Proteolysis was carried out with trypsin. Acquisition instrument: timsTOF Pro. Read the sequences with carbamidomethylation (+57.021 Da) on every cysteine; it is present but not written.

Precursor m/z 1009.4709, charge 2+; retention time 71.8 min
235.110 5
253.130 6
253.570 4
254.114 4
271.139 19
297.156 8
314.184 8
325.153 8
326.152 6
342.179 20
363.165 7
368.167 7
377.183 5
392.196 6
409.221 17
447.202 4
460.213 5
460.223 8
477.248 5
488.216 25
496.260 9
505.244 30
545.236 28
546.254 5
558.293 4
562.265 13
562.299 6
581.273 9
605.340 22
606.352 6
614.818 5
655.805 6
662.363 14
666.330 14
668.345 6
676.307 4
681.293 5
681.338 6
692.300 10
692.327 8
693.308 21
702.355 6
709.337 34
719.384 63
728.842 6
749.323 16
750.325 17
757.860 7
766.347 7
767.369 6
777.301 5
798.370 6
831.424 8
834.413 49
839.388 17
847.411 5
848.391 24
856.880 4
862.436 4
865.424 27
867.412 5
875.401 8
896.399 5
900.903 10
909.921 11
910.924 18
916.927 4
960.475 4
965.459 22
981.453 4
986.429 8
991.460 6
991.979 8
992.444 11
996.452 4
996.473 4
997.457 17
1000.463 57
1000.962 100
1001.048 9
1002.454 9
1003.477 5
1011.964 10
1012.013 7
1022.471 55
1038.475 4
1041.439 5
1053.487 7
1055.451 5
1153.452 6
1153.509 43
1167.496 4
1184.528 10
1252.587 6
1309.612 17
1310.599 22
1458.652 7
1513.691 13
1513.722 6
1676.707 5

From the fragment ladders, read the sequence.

Given a precursor m/z of 1009.4709 and a charge of 2+, the neutral mass equals 2016.927 Da.

y series, C-terminal residue first, counted from water plus a proton (19.018):
y? 409.221: +390.203 = an unread stretch
y? 605.340: +196.119 = a gap that may be P + V (this step gives no order)
y? 662.363: +57.023 = G
y? 719.384: +57.021 = G
y? 834.413: +115.029 = maybe D
y? 965.459: +131.046 = M
y? 1022.471: +57.012 = G
y? 1153.509: +131.038 = M
y? 1252.587: +99.078 = V
y? 1309.612: +57.025 = G
y? 1513.691: +204.079 = a gap that may be F + G (this step gives no order)
From the last y ion to the whole peptide (MH+): 504.24 = an unread stretch

b series, read from the N-terminus, beginning at a proton (1.007):
b? 271.139: +270.132 = a gap that may be N + R (this step gives no order)
b? 342.179: +71.040 = A
b? 505.244: +163.065 = Y
b? 562.265: +57.021 = G
b? 709.337: +147.072 = F
b? 766.347: +57.010 = G
b? 865.424: +99.077 = V
b? 996.452: +131.028 = M
b? 1053.487: +57.035 = G
b? 1184.528: +131.041 = M

Sequence with mass gaps: [gap 270.132]AYGFGVMGM[gap 115.029]GG[gap 196.119][gap 390.203].

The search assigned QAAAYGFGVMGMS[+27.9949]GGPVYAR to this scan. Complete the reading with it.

QAA weighs 270.133, for the gap of 270.132.
S[+27.9949] weighs 115.027, for the gap of 115.029.
PV weighs 196.121, for the gap of 196.119.
YAR weighs 390.202, for the gap of 390.203.
Calculated mass 2016.919 Da; observed 2016.927 Da.

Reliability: 0.90
Ions assigned: 235.110: internal AY; 253.130: b_3-H2O+; 254.114: b_3-NH3+; 271.139: b_3+; 314.184: a_4+; 325.153: b_4-NH3+; 342.179: b_4+; 363.165: internal AAYG; 377.183: internal AAAY; 392.196: y_3-NH3+; 409.221: y_3+; 477.248: a_5+; 488.216: b_5-NH3+; 505.244: b_5+; 545.236: b_6-NH3+; 562.265: b_6+; 605.340: y_5+; 662.363: y_6+; 681.338: a_7+; 692.300: b_7-NH3+; 702.355: y_7-NH3+; 709.337: b_7+; 719.384: y_7+; 728.842: y_14++; 749.323: b_8-NH3+; 766.347: b_8+; 834.413: y_8+; 847.411: b_9-H2O+; 848.391: b_9-NH3+; 865.424: b_9+; 900.903: y_18-H2O++; 909.921: y_18++; 965.459: y_9+; 996.452: b_10+; 1000.463: parent-H2O++; 1000.962: parent-NH3++; 1022.471: y_10+; 1053.487: b_11+; 1153.509: y_11+; 1167.496: b_12-NH3+; 1184.528: b_12+; 1252.587: y_12+; 1309.612: y_13+; 1513.691: y_15+